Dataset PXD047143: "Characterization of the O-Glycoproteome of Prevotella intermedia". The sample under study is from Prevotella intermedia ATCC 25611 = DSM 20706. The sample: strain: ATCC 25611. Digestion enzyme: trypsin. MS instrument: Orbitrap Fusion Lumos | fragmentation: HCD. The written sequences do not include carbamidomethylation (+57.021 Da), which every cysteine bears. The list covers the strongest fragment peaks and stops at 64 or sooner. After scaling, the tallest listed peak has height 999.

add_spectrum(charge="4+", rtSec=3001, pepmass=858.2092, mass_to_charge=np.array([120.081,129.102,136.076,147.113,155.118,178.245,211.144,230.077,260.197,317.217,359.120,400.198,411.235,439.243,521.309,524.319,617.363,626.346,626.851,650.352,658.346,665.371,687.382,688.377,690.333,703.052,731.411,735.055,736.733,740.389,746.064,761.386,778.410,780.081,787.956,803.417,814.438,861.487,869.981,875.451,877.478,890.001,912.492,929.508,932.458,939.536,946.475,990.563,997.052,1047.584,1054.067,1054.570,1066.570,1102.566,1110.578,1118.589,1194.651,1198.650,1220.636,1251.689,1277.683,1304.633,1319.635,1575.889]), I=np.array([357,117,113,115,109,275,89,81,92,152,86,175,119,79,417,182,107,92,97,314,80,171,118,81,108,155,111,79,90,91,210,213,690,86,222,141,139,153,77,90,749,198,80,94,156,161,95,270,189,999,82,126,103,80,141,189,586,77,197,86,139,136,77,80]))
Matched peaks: 120.081 immonium F, 129.102 y1-H2O, 136.076 immonium Y, 147.113 y1, 155.118 b1, 211.144 internal PL, 230.077 internal DN, 260.197 y2, 317.217 y3, 359.120 internal DNE, 411.235 b4, 439.243 y8++, 521.309 y5, 524.319 b5, 626.346 b11++, 626.851 b11++ iso1, 650.352 y6, 687.382 b6, 703.052 b19+++, 731.411 b13++, 746.064 b20+++, 761.386 y7-NH3, 778.410 y7, 787.956 b14++, 861.487 b15++, 877.478 y8, 890.001 b16++, 929.508 b8, 939.536 b17++, 990.563 y9, 997.052 b18++, 1047.584 y10, 1054.067 b19++, 1054.570 b19++ iso1, 1066.570 b9, 1118.589 b20++, 1194.651 y11, 1220.636 b22++, 1251.689 b11
Matches:
#1 [+26.0157]-KANAIYLEHGKPLIFGVDNEFGLVQEGFGLK - 70%